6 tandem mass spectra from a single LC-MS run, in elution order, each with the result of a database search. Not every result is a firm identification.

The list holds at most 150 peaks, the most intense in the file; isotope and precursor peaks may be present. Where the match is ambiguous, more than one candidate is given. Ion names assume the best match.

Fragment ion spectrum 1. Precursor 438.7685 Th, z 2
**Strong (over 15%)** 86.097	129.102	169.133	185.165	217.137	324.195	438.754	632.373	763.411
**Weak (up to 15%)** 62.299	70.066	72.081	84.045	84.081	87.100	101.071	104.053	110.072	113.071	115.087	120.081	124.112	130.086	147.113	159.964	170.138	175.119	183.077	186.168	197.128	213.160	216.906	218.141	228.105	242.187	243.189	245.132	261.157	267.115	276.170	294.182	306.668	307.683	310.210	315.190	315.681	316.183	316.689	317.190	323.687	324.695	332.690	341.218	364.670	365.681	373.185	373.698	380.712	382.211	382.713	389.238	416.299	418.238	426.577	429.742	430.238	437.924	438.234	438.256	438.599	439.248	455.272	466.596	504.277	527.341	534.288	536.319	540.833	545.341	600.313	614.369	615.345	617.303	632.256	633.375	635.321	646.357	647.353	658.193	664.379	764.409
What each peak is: 86.097 [immonium L/I], 324.195 [b3-NH3], 129.102 [y1-H2O], 185.165 [a2], 84.081 [immonium K-NH3], 147.113 [y1], 72.081 [immonium V], 130.086 [y1-NH3], 101.071 [immonium Q], 389.238 [y6++], 87.100 [immonium L/I iso1], 536.319 [y4], 213.160 [b2], 261.157 [y2], 84.045 [immonium Q-NH3], 647.353 [y5-NH3], 664.379 [y5], 120.081 [immonium F], 186.168 [a2 iso1], 332.690 [y5++], 341.218 [b3]
Putative peptide: VLQFKNK
How sure: low, 55%
Not ruled out: none found

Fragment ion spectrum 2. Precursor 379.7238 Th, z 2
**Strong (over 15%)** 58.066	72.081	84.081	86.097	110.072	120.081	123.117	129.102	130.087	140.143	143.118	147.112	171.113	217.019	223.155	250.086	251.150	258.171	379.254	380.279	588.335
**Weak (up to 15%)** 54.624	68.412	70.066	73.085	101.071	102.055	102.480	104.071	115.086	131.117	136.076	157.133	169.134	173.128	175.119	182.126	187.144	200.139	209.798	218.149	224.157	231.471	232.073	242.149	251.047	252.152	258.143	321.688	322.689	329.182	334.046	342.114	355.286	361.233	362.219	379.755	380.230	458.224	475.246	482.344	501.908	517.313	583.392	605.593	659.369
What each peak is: 72.081 [immonium V], 86.097 [immonium L/I], 129.102 [y1-H2O], 143.118 [a2], 84.081 [immonium K-NH3], 130.087 [y1-NH3], 147.112 [y1], 171.113 [b2], 588.335 [y5], 218.149 [y2], 102.055 [immonium E], 475.246 [y4], 329.182 [y3-H2O], 101.071 [immonium Q], 659.369 [y6], 200.139 [y2-H2O], 73.085 [immonium V iso1], 458.224 [y4-NH3]
Putative peptide: VALQEAK
How sure: medium, 80%
Not ruled out: none found

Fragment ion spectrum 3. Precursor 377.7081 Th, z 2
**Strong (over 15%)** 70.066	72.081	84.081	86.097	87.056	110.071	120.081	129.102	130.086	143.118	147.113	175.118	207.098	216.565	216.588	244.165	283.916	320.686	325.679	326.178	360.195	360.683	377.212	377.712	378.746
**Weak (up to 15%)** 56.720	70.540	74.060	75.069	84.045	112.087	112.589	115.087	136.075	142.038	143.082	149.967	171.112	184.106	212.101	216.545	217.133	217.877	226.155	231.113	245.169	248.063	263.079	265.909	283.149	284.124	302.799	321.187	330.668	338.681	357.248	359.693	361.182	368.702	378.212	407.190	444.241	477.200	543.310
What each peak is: 70.066 [immonium P], 244.165 [y2], 86.097 [immonium L/I], 129.102 [y1-H2O], 320.686 [y6++], 84.081 [immonium K-NH3], 147.113 [y1], 130.086 [y1-NH3], 87.056 [a1], 321.187 [y6++ iso1], 357.248 [y3], 184.106 [a2], 368.702 [precursor-H2O++], 543.310 [y5], 284.124 [internal PAD], 226.155 [y2-H2O], 212.101 [b2], 245.169 [y2 iso1]
Putative peptide: NPADLPK
How sure: medium, 75%
Not ruled out: none found

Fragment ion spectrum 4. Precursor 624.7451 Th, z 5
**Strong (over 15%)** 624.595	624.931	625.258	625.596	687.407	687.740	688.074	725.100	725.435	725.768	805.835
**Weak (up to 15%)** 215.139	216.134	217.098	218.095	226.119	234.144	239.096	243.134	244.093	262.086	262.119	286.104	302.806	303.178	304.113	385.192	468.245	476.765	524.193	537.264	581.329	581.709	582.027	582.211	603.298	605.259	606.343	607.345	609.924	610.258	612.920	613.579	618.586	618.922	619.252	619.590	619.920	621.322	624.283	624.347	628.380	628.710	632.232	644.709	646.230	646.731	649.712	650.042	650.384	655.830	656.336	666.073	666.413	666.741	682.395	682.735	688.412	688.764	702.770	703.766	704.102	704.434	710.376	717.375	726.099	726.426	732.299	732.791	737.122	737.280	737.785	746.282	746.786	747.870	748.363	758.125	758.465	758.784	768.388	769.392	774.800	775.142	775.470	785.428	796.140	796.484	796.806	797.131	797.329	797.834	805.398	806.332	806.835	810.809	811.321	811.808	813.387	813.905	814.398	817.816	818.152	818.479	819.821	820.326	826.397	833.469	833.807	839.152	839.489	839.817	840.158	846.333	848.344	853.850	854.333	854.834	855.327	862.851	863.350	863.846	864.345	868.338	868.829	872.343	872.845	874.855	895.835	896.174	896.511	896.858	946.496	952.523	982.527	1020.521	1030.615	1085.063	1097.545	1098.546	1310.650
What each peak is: no assignments
Putative peptide: no reliable match

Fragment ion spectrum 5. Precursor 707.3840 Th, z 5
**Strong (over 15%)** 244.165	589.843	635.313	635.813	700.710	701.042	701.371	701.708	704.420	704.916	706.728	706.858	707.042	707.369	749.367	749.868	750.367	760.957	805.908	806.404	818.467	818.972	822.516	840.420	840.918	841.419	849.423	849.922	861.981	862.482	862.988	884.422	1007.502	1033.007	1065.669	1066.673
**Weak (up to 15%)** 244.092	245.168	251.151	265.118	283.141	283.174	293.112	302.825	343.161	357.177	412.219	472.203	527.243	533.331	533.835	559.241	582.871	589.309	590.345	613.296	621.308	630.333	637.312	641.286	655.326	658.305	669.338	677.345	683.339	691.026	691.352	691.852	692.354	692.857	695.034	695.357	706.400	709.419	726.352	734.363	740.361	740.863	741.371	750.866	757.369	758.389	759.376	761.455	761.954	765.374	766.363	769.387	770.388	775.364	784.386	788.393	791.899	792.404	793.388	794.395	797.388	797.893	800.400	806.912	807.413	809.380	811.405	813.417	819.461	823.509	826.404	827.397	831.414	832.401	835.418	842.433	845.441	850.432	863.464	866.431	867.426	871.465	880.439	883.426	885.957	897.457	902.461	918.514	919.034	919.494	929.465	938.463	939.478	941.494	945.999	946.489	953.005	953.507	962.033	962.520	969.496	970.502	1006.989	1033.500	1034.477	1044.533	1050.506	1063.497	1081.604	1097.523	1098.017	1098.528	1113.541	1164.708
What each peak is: no assignments
Putative peptide: no reliable match

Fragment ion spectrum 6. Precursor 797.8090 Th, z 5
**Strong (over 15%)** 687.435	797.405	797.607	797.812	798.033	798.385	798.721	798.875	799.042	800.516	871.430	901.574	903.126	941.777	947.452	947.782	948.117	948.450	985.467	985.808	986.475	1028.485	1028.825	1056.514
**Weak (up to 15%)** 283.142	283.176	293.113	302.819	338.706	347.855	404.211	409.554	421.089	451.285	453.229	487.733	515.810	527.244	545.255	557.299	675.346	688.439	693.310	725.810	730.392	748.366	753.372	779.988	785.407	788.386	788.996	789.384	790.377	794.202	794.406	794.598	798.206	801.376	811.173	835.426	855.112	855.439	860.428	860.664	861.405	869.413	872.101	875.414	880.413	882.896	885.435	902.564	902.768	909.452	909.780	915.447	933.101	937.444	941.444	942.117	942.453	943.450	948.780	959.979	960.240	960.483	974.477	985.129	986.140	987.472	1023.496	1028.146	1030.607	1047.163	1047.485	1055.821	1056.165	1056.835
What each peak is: no assignments
Putative peptide: no peptide assigned

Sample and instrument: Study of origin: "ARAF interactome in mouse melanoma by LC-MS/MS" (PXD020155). The origin of the sample is Mus musculus. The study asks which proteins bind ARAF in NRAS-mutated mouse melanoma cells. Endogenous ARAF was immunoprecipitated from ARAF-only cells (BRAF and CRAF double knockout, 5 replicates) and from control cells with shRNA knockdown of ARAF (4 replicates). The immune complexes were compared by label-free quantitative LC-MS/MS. Sample conditions: strain: NRAS-mutated mouse melanoma cells; material: cultured melanoma cells; medium: HAM F-12 with 10% fetal bovine serum; extract: anti-ARAF immunoprecipitation, on-bead tryptic digest. Digest: trypsin. Note that the data were acquired on Q Exactive HF-X with HCD fragmentation.